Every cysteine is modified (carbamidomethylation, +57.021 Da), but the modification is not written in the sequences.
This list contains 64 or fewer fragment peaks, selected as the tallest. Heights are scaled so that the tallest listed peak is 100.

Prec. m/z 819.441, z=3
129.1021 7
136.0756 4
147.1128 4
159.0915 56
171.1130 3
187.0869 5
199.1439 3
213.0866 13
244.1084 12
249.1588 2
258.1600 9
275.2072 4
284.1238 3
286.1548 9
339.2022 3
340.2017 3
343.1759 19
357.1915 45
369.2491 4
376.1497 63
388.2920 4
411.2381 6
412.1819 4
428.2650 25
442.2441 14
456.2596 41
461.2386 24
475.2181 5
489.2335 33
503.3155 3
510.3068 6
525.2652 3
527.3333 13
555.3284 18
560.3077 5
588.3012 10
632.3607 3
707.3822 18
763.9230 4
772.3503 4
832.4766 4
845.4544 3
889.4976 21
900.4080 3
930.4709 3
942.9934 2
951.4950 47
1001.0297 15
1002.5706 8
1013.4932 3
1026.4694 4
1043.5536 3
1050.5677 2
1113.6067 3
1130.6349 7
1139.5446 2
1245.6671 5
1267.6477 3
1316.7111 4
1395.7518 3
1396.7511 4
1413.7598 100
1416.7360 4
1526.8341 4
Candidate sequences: {"LGWVVPDYIPADQIGSIEDLKK": "firm"}
Bond coverage: 17 of 21; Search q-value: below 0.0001; Precursor neutral mass: 2455.301 Da
Assignments: y1-H2O at 129.1021; imm(Y) at 136.0756; y1 at 147.1128; imm(W) at 159.0915; b2 at 171.1130; internal VV at 199.1439; internal PD at 213.0866; internal GW at 244.1084; internal WV-CO at 258.1600; y2 at 275.2072; internal PAD at 284.1238; internal WV at 286.1548; internal GWV at 343.1759; b3 at 357.1915; internal PDY at 376.1497; y3 at 388.2920; internal PADQ at 412.1819; a4 at 428.2650; internal GWVV at 442.2441; b4 at 456.2596; internal VPDY at 475.2181; internal PDYI at 489.2335; y4 at 503.3155; internal PADQI at 525.2652; a5 at 527.3333; b5 at 555.3284; y5 at 632.3607; y13²⁺ at 707.3822; y14²⁺ at 763.9230; y7 at 832.4766; y15²⁺ at 845.4544; y8 at 889.4976; b8 at 930.4709; y17²⁺ at 951.4950; y18²⁺ at 1001.0297; b9 at 1043.5536; y19²⁺ at 1050.5677; y10-NH3 at 1113.6067; y10 at 1130.6349; y11 at 1245.6671; y12 at 1316.7111; y13-H2O at 1395.7518; y13-H2O M+1 at 1396.7511; y13 at 1413.7598; y14 at 1526.8341

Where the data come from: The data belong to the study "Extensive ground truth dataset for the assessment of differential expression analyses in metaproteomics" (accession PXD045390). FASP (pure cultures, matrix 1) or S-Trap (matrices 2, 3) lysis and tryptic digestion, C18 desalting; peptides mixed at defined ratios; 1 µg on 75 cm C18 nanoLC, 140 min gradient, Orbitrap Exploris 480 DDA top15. The digesting enzyme was trypsin. Tandem mass spectra were obtained on Orbitrap Exploris 480 by means of HCD fragmentation.